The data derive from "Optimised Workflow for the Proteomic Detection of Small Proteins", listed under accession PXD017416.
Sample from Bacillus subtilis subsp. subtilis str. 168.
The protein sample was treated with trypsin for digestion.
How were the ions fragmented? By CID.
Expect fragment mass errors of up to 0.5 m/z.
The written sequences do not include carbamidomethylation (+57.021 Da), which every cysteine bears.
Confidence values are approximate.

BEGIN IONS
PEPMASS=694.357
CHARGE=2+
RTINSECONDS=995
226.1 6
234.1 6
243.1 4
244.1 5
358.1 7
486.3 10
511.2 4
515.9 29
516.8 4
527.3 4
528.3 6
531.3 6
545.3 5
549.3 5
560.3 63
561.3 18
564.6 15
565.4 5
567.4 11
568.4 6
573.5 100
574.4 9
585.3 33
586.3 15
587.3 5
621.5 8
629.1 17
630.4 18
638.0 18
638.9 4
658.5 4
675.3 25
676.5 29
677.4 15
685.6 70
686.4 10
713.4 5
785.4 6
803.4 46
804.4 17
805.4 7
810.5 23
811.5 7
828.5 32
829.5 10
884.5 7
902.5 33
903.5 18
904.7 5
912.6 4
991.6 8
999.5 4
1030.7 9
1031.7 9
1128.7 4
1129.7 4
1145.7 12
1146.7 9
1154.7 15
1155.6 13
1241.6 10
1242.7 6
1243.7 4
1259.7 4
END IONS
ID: IEDKVKDYYSK
Confidence: 0.99
Theoretical neutral mass: 1386.7031 Da
Order taken from the database: none
Marked peaks:
226.1,b2-NH3
234.1,y2
243.1,b2
358.1,b3
486.3,b4
515.9,y8 2+
560.3,y4
561.3,y4 iso1
567.4,b5-H2O
573.5,y9 2+
585.3,b5
586.3,b5 iso1
629.1,y10-H2O 2+
638.0,y10 2+
675.3,y5
685.6,parent-H2O 2+
713.4,b6
785.4,y6-H2O
803.4,y6
804.4,y6 iso1
810.5,b7-H2O
828.5,b7
829.5,b7 iso1
884.5,y7-H2O
902.5,y7
903.5,y7 iso1
991.6,b8
1030.7,y8
1145.7,y9
1146.7,y9 iso1
1154.7,b9
1155.6,b9 iso1
1241.6,b10
1242.7,b10 iso1